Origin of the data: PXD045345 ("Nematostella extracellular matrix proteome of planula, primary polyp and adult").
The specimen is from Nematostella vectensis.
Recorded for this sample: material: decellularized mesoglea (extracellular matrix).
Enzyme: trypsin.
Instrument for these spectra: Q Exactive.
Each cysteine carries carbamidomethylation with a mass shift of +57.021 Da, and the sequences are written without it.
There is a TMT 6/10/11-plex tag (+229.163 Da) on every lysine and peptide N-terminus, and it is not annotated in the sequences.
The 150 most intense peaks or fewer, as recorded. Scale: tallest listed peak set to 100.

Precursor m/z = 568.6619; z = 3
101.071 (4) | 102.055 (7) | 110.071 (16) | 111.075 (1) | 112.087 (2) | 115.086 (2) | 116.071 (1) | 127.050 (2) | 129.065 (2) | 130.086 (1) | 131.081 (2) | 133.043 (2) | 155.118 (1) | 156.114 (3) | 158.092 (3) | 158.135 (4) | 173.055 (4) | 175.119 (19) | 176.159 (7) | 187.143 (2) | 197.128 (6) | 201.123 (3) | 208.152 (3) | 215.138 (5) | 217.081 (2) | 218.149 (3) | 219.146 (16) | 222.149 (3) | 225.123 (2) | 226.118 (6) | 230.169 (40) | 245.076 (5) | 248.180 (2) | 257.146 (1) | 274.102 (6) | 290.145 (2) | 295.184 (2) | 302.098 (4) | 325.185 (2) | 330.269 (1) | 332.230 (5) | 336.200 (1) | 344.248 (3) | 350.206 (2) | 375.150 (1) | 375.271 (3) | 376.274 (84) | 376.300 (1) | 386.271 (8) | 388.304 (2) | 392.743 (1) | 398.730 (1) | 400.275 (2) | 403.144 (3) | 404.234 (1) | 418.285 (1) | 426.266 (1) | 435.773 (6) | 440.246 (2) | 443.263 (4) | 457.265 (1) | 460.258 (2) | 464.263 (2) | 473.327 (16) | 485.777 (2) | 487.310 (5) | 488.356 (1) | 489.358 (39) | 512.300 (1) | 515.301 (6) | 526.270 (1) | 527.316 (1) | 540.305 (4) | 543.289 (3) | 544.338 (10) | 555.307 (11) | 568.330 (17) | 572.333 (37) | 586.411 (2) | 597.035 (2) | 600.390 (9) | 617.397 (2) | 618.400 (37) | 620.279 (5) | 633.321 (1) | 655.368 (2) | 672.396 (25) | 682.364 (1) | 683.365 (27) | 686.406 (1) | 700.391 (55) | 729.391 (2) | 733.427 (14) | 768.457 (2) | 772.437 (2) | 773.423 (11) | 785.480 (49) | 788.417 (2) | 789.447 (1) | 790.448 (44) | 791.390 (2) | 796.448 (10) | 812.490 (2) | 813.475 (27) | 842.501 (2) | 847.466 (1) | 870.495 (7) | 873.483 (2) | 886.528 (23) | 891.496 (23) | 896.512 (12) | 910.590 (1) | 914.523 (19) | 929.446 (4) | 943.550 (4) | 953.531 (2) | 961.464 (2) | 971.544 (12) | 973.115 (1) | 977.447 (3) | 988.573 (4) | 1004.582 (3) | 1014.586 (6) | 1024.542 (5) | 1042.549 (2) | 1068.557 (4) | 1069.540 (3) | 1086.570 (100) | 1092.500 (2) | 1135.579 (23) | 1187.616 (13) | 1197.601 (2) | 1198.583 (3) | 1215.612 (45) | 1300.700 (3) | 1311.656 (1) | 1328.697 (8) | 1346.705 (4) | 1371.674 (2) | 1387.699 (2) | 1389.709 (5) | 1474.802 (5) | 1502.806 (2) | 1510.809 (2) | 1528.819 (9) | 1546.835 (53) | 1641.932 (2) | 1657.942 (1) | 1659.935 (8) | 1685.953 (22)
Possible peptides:
- RGEQLTGDEIK, probability 99%
Theoretical neutral mass: 1702.9619 Da; Precursor error: +1.1 ppm; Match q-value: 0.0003; Protein's organism: Nematostella vectensis; Neutral mass: 1702.964 Da; Residues whose order the peaks leave open: none
Matched peaks:
| m/z | ion |
|---|---|
| 101.071 | immonium Q |
| 102.055 | immonium E |
| 112.087 | immonium R-NH3 |
| 173.055 | internal GD |
| 187.143 | internal LT-CO |
| 197.128 | internal LT-H2O |
| 215.138 | internal LT |
| 217.081 | internal DE-CO |
| 222.149 | b2++ |
| 230.169 | intact tag |
| 245.076 | internal DE |
| 274.102 | internal TGD |
| 302.098 | internal GDE |
| 376.274 | y1 |
| 386.271 | b1 |
| 398.730 | b5-NH3++ |
| 403.144 | internal TGDE |
| 426.266 | b2-NH3 |
| 489.358 | y2 |
| 544.338 | a3 |
| 555.307 | b3-NH3 |
| 572.333 | b3 |
| 600.390 | y3-H2O |
| 618.400 | y3 |
| 672.396 | a4 |
| 683.365 | b4-NH3 |
| 700.391 | b4 |
| 733.427 | y4 |
| 772.437 | y5-H2O |
| 773.423 | y5-NH3 |
| 785.480 | a5 |
| 790.448 | y5 |
| 796.448 | b5-NH3 |
| 813.475 | b5 |
| 873.483 | y6-H2O |
| 886.528 | a6 |
| 891.496 | y6 |
| 896.512 | b6-H2O |
| 914.523 | b6 |
| 943.550 | a7 |
| 953.531 | b7-H2O |
| 971.544 | b7 |
| 1004.582 | y7 |
| 1068.557 | b8-H2O |
| 1069.540 | b8-NH3 |
| 1086.570 | b8 |
| 1187.616 | a9 |
| 1197.601 | b9-H2O |
| 1198.583 | b9-NH3 |
| 1215.612 | b9 |
| 1300.700 | y10-H2O |
| 1328.697 | b10 |